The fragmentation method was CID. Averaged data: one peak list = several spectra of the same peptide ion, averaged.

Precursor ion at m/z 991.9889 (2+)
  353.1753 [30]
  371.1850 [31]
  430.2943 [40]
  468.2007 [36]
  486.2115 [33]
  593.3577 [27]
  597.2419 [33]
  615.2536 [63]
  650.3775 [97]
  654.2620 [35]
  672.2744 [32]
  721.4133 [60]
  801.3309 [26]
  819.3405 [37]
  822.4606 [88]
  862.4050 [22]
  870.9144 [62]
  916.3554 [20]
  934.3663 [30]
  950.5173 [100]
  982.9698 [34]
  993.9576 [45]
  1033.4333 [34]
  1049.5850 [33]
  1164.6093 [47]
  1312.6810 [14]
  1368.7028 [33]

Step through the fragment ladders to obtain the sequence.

The precursor has m/z 991.9889 and charge 2+, which gives a neutral mass of 1981.963 Da.

y ions read from the C-terminal end; the starting point is water plus a proton (19.018):
y? 430.2943: +411.2765 = a gap, not read here
y? 593.3577: +163.0634 = Y
y? 650.3775: +57.0198 = G
y? 721.4133: +71.0358 = A
y? 822.4606: +101.0473 = T
y? 950.5173: +128.0567 = Q
y? 1049.5850: +99.0677 = V
y? 1164.6093: +115.0243 = D
y? 1368.7028: +204.0935 = maybe F + G; order not shown
Spacing between the final y ion and MH+: 614.27 = a gap, not read here

b series, N-terminal residue first, counted from a proton (1.007):
b? 371.1850: +370.1777 = a gap, not read here
b? 486.2115: +115.0265 = D
b? 615.2536: +129.0421 = E
b? 672.2744: +57.0208 = G
b? 819.3405: +147.0661 = F
b? 934.3663: +115.0258 = D
b? 1033.4333: +99.0670 = V

Together the steps give [370.1777 Da]DEGFDVQTAGY[411.2765 Da], with each open stretch written as its mass.

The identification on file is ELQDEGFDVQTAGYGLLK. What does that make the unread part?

ELQ accounts for the 370.1777 gap (calc. 370.185).
GLLK accounts for the 411.2765 gap (calc. 411.285).
Total: 1981.963 Da calculated, 1981.963 Da from the precursor.

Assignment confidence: almost certain
Explained peaks: y9 at 950.5173; y6 at 650.3775; y8 at 822.4606; b5 at 615.2536; y16^2+ at 870.9144; y7 at 721.4133; y11 at 1164.6093; y4 at 430.2943; b7 at 819.3405; b4-H2O at 468.2007; b6-H2O at 654.2620; prec-H2O^2+ at 982.9698; b9 at 1033.4333; b5-H2O at 597.2419; y13 at 1368.7028; y10 at 1049.5850; b4 at 486.2115; b6 at 672.2744; b3 at 371.1850; b3-H2O at 353.1753; b8 at 934.3663; y5 at 593.3577; b7-H2O at 801.3309; y16-NH3^2+ at 862.4050; b8-H2O at 916.3554